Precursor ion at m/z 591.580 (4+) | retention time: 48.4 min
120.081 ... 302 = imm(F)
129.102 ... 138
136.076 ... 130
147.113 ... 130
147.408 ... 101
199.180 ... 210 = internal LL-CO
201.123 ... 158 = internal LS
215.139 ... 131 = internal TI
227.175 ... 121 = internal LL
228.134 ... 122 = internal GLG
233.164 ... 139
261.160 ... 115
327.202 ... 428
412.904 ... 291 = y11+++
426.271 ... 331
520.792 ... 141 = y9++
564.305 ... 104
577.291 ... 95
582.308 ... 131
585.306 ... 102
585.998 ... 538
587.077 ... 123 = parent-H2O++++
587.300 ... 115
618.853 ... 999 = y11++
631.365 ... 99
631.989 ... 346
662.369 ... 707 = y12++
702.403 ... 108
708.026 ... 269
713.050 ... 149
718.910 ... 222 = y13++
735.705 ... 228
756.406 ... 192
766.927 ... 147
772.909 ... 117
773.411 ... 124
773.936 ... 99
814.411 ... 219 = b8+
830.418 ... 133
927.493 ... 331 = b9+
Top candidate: VPQFDGLGLLSPVGMHARVTIR
How sure: highly likely, 90%
Molecular formula: C106H175N31O28S | Theoretical neutral mass: 2362.2944 Da | Share of listed intensity explained: 47% | Stretches of unproven order: V1-G8, P12-V13, G14-R22

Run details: Fragmentation was carried out by HCD. Material: synthetic peptides.